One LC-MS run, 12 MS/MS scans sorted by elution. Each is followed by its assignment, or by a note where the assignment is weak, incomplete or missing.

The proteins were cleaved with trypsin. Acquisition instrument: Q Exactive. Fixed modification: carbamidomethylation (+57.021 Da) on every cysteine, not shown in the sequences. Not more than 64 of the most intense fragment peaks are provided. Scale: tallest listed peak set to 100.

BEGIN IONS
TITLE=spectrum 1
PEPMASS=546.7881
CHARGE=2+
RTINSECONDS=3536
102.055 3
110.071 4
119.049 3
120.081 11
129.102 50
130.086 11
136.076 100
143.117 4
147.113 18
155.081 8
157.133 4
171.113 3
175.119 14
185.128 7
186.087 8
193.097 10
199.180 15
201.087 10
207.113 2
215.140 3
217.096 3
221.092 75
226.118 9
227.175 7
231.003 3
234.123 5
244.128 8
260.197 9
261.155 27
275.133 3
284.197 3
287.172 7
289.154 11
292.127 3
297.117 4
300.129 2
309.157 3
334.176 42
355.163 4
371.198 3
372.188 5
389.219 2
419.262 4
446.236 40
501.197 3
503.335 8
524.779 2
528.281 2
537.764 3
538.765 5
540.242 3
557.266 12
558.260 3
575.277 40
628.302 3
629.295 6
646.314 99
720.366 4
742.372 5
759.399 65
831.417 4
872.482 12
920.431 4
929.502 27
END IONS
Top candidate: unassigned
Neutral mass: 1091.562 Da

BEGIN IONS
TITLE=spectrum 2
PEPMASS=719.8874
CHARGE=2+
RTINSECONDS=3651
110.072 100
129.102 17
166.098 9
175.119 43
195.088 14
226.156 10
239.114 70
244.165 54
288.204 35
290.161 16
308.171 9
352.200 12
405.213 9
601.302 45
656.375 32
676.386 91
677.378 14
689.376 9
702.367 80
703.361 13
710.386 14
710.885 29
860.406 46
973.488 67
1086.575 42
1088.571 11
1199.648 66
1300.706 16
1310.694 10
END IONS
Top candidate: HTIILMQPSQNR via the M+1 peak
Posterior probability: 0.99
Also possible: none in contention
Modifications: none
Bonds covered: 7 of 11
Neutral mass: 1437.760 Da (M+1 peak)
Fragment annotation:
- y1, 175.12
- y5, 601.30
- y7, 860.41
- y8, 973.49
- y9, 1086.58
- y10, 1199.65
- y11, 1300.71
- b2, 239.11
- b3, 352.20
- precursor-H2O^2, 710.39
- imm. H, 110.07
- precursor-H2O^2 13C, 710.89

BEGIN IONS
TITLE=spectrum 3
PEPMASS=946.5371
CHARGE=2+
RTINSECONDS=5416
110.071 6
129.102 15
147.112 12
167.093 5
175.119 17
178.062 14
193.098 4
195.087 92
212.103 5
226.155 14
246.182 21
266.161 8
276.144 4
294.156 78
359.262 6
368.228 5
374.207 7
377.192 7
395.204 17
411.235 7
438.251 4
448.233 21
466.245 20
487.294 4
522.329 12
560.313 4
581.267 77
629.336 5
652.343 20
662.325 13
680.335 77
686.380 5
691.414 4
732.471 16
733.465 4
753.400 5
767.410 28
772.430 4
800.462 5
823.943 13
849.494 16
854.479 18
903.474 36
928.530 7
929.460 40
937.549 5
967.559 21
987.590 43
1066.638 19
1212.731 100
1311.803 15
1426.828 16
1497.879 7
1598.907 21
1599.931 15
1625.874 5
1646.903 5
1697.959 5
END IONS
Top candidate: unidentified
Neutral mass: 1891.060 Da

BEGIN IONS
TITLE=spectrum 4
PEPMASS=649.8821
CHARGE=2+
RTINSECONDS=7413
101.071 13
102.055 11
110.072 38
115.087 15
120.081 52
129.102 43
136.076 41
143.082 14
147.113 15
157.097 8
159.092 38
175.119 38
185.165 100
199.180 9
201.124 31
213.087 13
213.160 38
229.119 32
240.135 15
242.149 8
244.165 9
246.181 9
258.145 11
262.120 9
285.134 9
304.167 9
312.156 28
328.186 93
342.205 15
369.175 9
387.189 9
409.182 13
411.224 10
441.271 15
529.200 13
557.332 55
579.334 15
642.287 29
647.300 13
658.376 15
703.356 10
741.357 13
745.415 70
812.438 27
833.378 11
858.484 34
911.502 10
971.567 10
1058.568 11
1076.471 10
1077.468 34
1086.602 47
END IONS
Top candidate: no peptide assigned
Neutral mass: 1297.750 Da

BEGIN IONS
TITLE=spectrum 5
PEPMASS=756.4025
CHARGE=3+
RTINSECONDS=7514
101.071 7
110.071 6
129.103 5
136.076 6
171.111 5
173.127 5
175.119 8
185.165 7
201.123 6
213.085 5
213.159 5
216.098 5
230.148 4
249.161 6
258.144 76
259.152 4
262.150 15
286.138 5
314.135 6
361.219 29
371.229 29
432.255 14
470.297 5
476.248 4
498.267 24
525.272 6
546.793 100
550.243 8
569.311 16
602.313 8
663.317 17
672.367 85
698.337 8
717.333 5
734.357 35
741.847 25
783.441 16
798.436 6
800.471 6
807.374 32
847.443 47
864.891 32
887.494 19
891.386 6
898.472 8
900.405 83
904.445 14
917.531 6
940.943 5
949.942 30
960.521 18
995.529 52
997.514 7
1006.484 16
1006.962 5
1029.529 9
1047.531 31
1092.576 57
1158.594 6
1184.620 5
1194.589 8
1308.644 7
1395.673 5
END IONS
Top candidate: (carb)-GGGPTHLAILSQPPDTIHGSLR
Posterior probability: 0.65
Also possible: none in contention
Neutral mass: 2266.186 Da
Fragment annotation:
- y1, 175.12
- y4, 432.26
- y5, 569.31
- y7, 783.44
- y8, 898.47
- y9, 995.53
- y9^2, 498.27
- y10, 1092.58
- y10^2, 546.79
- b6, 550.24
- b7, 663.32
- b8, 734.36
- b9, 847.44
- b10, 960.52
- y11-NH3^2, 602.31
- b11-H2O, 1029.53
- b12-NH3, 1158.59
- int(GSL), 258.14
- int(PDT), 314.14
- imm. Q, 101.07
- imm. H, 110.07

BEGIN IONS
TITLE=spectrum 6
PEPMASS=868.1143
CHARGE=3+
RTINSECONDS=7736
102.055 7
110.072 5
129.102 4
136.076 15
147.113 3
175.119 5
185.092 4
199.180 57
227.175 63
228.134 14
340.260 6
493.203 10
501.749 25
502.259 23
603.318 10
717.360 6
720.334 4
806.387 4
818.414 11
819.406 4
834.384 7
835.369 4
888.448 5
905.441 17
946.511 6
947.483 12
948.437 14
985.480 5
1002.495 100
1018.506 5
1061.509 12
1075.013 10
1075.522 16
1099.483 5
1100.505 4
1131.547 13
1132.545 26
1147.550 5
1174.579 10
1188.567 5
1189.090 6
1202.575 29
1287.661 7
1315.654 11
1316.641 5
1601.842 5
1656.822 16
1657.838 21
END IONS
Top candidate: LLINPEEHPMLIAEPSTNTGQQR(me)
Posterior probability: 0.55
Also possible: none in contention
Neutral mass: 2601.321 Da
Fragment annotation:
- y5, 603.32
- y6, 717.36
- y7, 818.41
- y8, 905.44
- y9, 1002.50
- y9^2, 501.75
- y10, 1131.55
- y11, 1202.58
- y12, 1315.65
- y15, 1656.82
- y19^2, 1075.01
- y21^2, 1188.57
- b2, 227.18
- b3, 340.26
- b8, 946.51
- b10, 1174.58
- b11, 1287.66
- y9-NH3, 985.48
- y16-H2O^2, 888.45
- a2, 199.18
- int(PS), 185.09
- int(IN), 228.13
- int(PEEH), 493.20
- imm. E, 102.06
- imm. H, 110.07
- y19^2 13C, 1075.52
- y15 13C, 1657.84

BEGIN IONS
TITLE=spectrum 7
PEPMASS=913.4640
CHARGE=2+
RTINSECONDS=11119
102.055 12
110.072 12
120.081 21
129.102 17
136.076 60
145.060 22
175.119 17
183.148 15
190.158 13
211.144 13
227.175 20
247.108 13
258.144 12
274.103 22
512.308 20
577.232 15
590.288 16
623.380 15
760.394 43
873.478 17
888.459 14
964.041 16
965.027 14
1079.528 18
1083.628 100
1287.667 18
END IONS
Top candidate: SGEYTGFPILGIEWQK via the M+1 peak
Posterior probability: 0.90
Also possible: none in contention
Modifications: none
Bonds covered: 6 of 15
Neutral mass: 1824.913 Da (M+1 peak)
Fragment annotation:
- y4, 590.29
- y6, 760.39
- y7, 873.48
- y9, 1083.63
- b2, 145.06
- b3, 274.10
- y1-H2O, 129.10
- y2-NH3, 258.14
- b6-H2O, 577.23
- int(PI-CO), 183.15
- int(PI), 211.14
- int(IL), 227.18
- imm. E, 102.06
- imm. F, 120.08
- imm. Y, 136.08

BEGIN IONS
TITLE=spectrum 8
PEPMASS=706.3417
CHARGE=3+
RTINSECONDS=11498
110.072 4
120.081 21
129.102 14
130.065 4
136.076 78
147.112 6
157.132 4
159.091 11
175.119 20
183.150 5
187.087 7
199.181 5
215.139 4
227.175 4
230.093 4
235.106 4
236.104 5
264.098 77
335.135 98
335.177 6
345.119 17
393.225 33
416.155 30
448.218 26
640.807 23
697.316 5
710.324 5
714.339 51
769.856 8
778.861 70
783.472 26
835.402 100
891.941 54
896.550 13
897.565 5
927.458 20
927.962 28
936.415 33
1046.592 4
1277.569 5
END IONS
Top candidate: (carb)-GYALLEFSTRPEAMDAFR
Posterior probability: 0.85
Also possible: none in contention
Modifications: carbamylation on the N-terminus
Bonds covered: 10 of 17
Neutral mass: 2116.003 Da
Fragment annotation:
- y1, 175.12
- y3, 393.23
- y6, 710.32
- y8, 936.42
- y11^2, 640.81
- y12^2, 714.34
- y13^2, 778.86
- y14^2, 835.40
- y15^2, 891.94
- y16^2, 927.46
- b2, 264.10
- b3, 335.14
- b4, 448.22
- y13-H2O^2, 769.86
- a2, 236.10
- int(LL-CO), 199.18
- int(LL), 227.18
- int(YA), 235.11
- imm. F, 120.08
- imm. Y, 136.08
- y16^2 13C, 927.96

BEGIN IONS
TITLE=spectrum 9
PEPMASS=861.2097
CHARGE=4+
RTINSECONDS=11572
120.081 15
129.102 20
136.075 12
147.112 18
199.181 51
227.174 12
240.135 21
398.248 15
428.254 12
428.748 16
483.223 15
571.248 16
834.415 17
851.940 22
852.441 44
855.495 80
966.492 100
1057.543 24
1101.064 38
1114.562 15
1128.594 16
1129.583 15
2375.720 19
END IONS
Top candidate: IINGLDLEDKLHPGGPFDPLGLASDPDQAALLK via the M+2 peak
Posterior probability: 0.60
Also possible: none in contention
Neutral mass: 3440.810 Da (M+2 peak)
Fragment annotation:
- y1, 147.11
- y8, 855.50
- y8^2, 428.25
- y10, 1057.54
- y11, 1128.59
- b2, 227.17
- b4, 398.25
- b18^2, 966.49
- y1-H2O, 129.10
- a2, 199.18
- int(PGGPFD), 571.25
- imm. F, 120.08

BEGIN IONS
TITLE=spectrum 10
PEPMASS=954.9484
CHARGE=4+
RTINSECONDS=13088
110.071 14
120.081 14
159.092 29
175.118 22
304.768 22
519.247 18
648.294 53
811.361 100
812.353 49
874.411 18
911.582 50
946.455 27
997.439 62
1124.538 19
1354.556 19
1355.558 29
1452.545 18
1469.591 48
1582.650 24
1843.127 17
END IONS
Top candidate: AGAPVDQTIATLAAHLEQGDCIIDGGNEWYENTER via the M+2 peak
Posterior probability: 0.60
Also possible: none in contention
Neutral mass: 3815.764 Da (M+2 peak)
Fragment annotation:
- y1, 175.12
- y4, 519.25
- y5, 648.29
- y6, 811.36
- y7, 997.44
- y11, 1354.56
- y12, 1469.59
- y13, 1582.65
- y12-NH3, 1452.55
- imm. H, 110.07
- imm. W, 159.09
- y11 13C, 1355.56

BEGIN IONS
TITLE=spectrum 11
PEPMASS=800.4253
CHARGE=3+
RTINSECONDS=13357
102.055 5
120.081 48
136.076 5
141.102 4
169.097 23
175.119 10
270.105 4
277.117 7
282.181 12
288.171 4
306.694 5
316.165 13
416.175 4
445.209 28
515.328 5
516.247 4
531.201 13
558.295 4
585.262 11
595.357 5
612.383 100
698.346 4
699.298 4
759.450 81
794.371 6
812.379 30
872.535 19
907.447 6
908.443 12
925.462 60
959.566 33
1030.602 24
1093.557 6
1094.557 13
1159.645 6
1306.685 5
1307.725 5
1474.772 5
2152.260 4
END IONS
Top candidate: AGEQ(deam)DPALLPVFEASLFPVLQR via the M+1 peak
Posterior probability: 0.80
Also possible: AGEQDPALLPVFEASLFPVLQR via the M+2 peak (0.05)
Neutral mass: 2398.254 Da (M+1 peak)
Fragment annotation, taking the likeliest candidate:
- y1, 175.12
- y4, 515.33
- y5, 612.38
- y5^2, 306.69
- y6, 759.45
- y7, 872.54
- y8, 959.57
- y9, 1030.60
- y10, 1159.65
- y5-NH3, 595.36
- int(PA-CO), 141.10
- int(PA), 169.10
- int(FE), 277.12
- int(PAL), 282.18
- imm. E, 102.06
- imm. F, 120.08

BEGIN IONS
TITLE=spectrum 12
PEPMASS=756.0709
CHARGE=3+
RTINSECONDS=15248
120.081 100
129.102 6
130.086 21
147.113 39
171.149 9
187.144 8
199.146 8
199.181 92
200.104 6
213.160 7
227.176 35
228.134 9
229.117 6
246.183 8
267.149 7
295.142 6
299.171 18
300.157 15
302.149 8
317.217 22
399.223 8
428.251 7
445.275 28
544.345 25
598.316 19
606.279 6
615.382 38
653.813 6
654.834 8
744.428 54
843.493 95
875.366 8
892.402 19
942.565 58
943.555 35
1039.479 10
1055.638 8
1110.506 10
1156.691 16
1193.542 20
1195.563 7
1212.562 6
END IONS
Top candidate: LINSDSDFFANLVVDAVQAVK via the M+1 peak
Posterior probability: 0.85
Also possible: none in contention
Modifications: none
Bonds covered: 11 of 20
Neutral mass: 2265.191 Da (M+1 peak)
Fragment annotation:
- y1, 147.11
- y2, 246.18
- y3, 317.22
- y4, 445.28
- y5, 544.35
- y6, 615.38
- b2, 227.18
- b4, 428.25
- b8, 892.40
- b9, 1039.48
- b10, 1110.51
- y1-H2O, 129.10
- y1-NH3, 130.09
- b8-NH3, 875.37
- a2, 199.18
- int(VV-CO), 171.15
- int(VV), 199.15
- int(QA), 200.10
- int(LV), 213.16
- int(IN), 228.13
- int(FF-CO), 267.15
- int(FF), 295.14
- int(ANL), 299.17
- imm. F, 120.08